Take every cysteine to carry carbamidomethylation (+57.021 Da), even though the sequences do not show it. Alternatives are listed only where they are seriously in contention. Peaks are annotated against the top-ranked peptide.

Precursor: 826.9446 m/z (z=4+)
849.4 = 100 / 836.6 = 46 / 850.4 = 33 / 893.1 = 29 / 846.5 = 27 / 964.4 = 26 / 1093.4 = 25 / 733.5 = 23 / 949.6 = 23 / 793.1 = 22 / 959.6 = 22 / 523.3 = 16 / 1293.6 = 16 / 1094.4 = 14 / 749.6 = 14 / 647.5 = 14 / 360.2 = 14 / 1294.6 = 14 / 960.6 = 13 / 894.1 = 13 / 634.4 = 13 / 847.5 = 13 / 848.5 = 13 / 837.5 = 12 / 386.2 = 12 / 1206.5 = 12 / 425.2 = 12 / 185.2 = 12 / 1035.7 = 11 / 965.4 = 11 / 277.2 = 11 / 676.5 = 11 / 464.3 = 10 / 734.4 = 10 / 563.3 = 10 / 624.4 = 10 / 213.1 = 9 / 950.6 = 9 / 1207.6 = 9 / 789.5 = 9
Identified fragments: 185.2 y1 +R[Label:13C(6)15N(4)], 386.2 y3 +SN, 523.3 y4 +H, 624.4 y5 +T, 849.4 y7 +PQ, 425.2 y7²⁺, 964.4 y8 +D, 1093.4 y9 +E, 1206.5 y10 +L, 1293.6 y11 +S, 647.5 y11²⁺, 749.6 y13²⁺ +GF, 793.1 y14²⁺ +S, 836.6 y15²⁺ +S, 893.1 y16²⁺ +L, 949.6 y17²⁺ +L, 1035.7 y19²⁺ +TA, 634.4 b6, 733.5 b7 +V, 846.5 b8 +L, 959.6 b9 +L, 734.4 b7 isotope, 847.5 b8 isotope, 850.4 y7 isotope, 960.6 b9 isotope, 965.4 y8 isotope, 1094.4 y9 isotope, 1207.6 y10 isotope, 1294.6 y11 isotope
Proposed peptide: AVK[Label:13C(6)15N(2)]DLVVLLFETALLSSGFSLEDPQTHSNR[Label:13C(6)15N(4)]
Posterior probability: 99%
Theoretical neutral mass: 3303.7470 Da
Matched intensity: 83%
Precursor neutral mass: 3303.749 Da

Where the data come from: Sample origin: Homo sapiens. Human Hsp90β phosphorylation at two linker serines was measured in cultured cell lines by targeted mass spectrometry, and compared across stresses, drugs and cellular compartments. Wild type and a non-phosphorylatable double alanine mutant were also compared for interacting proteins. Data acquired on Orbitrap Fusion. Fragment masses are of low resolution, good to about 0.5 m/z.